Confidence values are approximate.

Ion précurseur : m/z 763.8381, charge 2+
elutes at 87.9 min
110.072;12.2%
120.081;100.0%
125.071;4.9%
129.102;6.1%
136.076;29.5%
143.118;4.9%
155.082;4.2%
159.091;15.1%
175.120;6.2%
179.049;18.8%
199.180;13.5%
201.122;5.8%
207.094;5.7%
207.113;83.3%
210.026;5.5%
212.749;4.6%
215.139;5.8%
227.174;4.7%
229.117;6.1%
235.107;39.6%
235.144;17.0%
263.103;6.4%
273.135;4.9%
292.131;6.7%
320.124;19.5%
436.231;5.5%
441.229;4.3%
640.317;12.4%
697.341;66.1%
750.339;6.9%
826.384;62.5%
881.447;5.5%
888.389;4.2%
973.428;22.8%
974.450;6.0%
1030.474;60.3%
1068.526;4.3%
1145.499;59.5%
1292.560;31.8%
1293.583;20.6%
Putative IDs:
#1 SFFDGFEGGFNFR [0.99]
Modifications: none; Molecular formula: C73H91N17O20; Theoretical neutral mass: 1525.6626 Da; From protein: Laminin subunit alpha-4 (LAMA4, Q16363); Position in protein: 1252-1264; Protein's organism: Homo sapiens; Neutral mass: 1525.662 Da
Annotation: imm. F (120.08); y1 (175.12); a2 (207.11); b2 (235.11); internal-FD (263.10); internal-FDG (320.12); y3 (436.23); y5 (640.32); y6 (697.34); y7 (826.38); y9 (1030.47); y10 (1145.50); y11 (1292.56)

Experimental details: Derived from Homo sapiens. The sample: material: lung tissue; clinical group: adjacent non-malignant lung tissue; method: nanoLC-MS/MS, Q Exactive Plus, data-dependent, label-free. These are HCD spectra.